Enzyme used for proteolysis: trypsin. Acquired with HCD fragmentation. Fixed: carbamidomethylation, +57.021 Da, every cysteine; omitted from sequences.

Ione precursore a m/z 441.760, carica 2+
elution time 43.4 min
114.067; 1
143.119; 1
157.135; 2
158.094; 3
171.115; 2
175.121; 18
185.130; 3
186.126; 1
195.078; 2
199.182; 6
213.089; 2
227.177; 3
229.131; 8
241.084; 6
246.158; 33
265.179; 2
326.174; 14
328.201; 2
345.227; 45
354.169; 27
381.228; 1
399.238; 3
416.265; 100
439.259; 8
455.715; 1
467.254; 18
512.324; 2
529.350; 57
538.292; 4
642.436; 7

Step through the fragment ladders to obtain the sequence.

A neutral mass of 881.505 Da follows from the precursor at m/z 441.760 with charge 2+.

y series from the C-terminal end, starting value H2O + H+ (19.018):
y1 175.121: +156.103 = R
y2 246.158: +71.037 = A
y3 345.227: +99.069 = V
y4 416.265: +71.038 = A
y5 529.350: +113.085 = L/I
y6 642.436: +113.086 = L/I
End of the y ladder to MH+: 240.08 = a stretch that the mass alone does not identify

b ladder from the N-terminus, baseline proton = 1.007:
b? 241.084: +240.077 = a stretch that the mass alone does not identify
b? 354.169: +113.085 = L/I
b? 467.254: +113.085 = L/I
b? 538.292: +71.038 = A
Gap from the last b ion to MH+ - H2O: 326.21 = a stretch that the mass alone does not identify

Combined: {240.077}LLAVAR. These steps give only the mass of each gap. Read L as L or I.

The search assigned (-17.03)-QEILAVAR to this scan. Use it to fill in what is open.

- (-17.03)-QE: calculated 240.075, observed 240.077
Peptide mass: 881.497 Da (calculated).

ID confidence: 99%
Peak identities: y1 at 175.121, y2 at 246.158, y3 at 345.227, y4 at 416.265, y5 at 529.350, y5²⁺ at 265.179, y6 at 642.436, b2 at 241.084, b3 at 354.169, b4 at 467.254, b5 at 538.292, y1-NH3 at 158.094, y2-NH3 at 229.131, y3-NH3 at 328.201, y4-NH3 at 399.238, y5-NH3 at 512.324, a2 at 213.089, a3 at 326.174, a4 at 439.259, internal AV-CO at 143.119, internal LA-CO at 157.135, internal AV at 171.115, internal LA at 185.130, internal IL-CO at 199.182, internal IL at 227.177